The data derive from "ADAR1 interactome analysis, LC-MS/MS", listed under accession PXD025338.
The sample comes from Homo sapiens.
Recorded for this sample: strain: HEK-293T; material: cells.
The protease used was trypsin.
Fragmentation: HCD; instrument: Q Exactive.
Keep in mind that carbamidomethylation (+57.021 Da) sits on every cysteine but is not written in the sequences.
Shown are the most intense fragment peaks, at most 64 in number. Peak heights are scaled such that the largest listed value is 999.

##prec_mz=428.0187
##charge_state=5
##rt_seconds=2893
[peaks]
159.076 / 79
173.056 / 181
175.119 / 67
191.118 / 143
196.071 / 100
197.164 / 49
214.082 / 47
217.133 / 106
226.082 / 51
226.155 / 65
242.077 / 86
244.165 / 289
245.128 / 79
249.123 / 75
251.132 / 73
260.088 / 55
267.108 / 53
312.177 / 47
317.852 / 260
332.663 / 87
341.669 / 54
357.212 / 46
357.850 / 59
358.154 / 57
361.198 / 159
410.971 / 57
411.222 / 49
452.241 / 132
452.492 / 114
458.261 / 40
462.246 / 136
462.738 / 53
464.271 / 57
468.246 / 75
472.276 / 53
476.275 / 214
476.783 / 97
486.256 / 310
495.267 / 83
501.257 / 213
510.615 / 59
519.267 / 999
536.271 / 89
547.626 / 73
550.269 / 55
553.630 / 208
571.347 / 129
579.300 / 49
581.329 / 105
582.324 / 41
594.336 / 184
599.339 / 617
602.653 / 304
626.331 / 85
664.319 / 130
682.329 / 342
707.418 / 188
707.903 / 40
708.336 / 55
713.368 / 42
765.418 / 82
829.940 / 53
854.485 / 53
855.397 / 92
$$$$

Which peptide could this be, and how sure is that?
{"DGSAFEDGLRHPFIVNHPK": 0.99}

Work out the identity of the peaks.
244.17: y2; 191.12: y3^2; 495.27: y4; 594.34: y5; 707.42: y6; 854.49: y7; 476.28: y8^2; 317.85: y8^3; 707.90: y12^2; 472.28: y12^3; 765.42: y13^2; 510.62: y13^3; 829.94: y14^2; 553.63: y14^3; 602.65: y15^3; 626.33: y16^3; 173.06: b2; 260.09: b3; 226.16: y2-H2O; 242.08: b3-H2O; 464.27: int. GLRH
Another precursor seems to contribute: KLDELYGTWR (3+, m/z 427.56): 175.12: y1; 357.21: b3; 361.20: y2; 462.25: y3; 486.26: b4; 519.27: y4; 599.34: b5; 682.33: y5